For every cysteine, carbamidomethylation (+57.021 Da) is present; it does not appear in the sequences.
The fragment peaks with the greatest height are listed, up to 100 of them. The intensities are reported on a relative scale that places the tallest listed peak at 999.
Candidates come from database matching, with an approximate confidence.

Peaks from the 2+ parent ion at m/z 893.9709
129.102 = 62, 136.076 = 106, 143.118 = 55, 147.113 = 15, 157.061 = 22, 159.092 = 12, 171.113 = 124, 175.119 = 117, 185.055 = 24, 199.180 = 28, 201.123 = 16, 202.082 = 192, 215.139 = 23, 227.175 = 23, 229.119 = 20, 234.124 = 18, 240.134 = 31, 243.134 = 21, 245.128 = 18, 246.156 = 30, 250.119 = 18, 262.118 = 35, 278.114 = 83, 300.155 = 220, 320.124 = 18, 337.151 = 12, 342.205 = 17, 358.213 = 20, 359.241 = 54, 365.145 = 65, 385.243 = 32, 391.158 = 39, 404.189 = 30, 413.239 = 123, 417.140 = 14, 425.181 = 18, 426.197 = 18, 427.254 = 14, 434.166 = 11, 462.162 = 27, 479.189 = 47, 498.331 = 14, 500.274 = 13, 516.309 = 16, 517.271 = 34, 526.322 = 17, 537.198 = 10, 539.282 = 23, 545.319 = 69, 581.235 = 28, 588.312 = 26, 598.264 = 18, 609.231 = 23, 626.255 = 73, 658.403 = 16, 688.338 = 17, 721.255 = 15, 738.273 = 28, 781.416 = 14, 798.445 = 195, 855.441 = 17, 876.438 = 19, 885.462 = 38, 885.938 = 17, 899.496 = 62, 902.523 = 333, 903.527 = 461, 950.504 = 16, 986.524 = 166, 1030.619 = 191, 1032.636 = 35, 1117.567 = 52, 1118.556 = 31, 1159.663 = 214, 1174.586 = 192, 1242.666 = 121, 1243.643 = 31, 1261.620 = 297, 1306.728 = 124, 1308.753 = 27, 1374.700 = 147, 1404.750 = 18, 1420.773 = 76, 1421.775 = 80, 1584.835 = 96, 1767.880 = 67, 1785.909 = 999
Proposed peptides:
1) AVEILSGMSTPLALNDR [0.99]
Modifications: none
Formula: C76H131N21O26S
Monoisotopic mass: 1785.9295 Da
Precursor error: -1.3 ppm
Intensity explained: 30%
Bond coverage: 13 of 16
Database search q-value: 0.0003
Protein's organism: Nematostella vectensis
Precursor neutral mass: 1785.927 Da
Residues whose order the peaks leave open: A1-V2, P11-L12, N15-D16
Identified fragments: 143.12 a2; 171.11 b2; 175.12 y1; 300.16 b3; 385.24 a4; 404.19 y3; 413.24 b4; 498.33 a5; 517.27 y4; 526.32 b5; 588.31 y5; 781.42 y7-NH3; 798.45 y7; 885.46 prec-NH3²⁺; 899.50 y8; 986.52 y9; 1117.57 y10; 1174.59 y11; 1261.62 y12; 1374.70 y13

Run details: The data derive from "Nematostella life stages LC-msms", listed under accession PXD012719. Taxonomy: Nematostella vectensis. The proteins underwent trypsin digestion. Acquisition instrument: Q Exactive. Fragment m/z values are singly charged equivalents where a charge could be assigned, and as recorded otherwise.